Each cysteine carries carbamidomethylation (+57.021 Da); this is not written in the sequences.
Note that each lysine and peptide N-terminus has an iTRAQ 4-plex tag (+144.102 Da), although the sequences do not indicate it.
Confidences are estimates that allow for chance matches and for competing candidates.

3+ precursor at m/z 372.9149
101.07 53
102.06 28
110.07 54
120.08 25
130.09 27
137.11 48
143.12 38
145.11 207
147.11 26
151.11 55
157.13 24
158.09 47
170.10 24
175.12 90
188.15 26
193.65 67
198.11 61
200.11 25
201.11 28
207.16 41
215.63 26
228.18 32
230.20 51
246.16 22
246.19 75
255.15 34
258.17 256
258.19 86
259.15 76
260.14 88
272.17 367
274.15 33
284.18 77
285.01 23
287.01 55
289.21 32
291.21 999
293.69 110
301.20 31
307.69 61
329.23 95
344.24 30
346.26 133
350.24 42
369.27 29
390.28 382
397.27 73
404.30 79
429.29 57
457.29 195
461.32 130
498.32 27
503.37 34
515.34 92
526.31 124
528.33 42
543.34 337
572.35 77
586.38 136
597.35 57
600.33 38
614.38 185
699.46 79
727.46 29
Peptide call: RIEAIVK (confidence 99%)
Elemental formula: C45[13C]6H93N13[15N]2O12; Precursor error: -3.7 ppm; Cleavages seen: 5 of 6; Taxon: Mus musculus; Order not shown by the fragments: I2-E3
Peak annotations: 291.21 = y1, 390.28 = y2, 503.37 = y3, 151.11 = b1++, 543.34 = b3, 272.17 = b3++, 614.38 = b4, 307.69 = b4++, 727.46 = b5, 397.27 = b2-NH3, 526.31 = b3-NH3, 597.35 = b4-NH3, 515.34 = a3, 586.38 = a4, 699.46 = a5, 102.06 = immonium E, 145.11 = whole tag

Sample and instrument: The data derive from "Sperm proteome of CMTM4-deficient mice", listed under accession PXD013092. Sample origin: Mus musculus. Conditions of this sample: material: sperm; itraq mix: Cmtm4 knockout and wild type. Protease used: trypsin. Acquired on Q Exactive.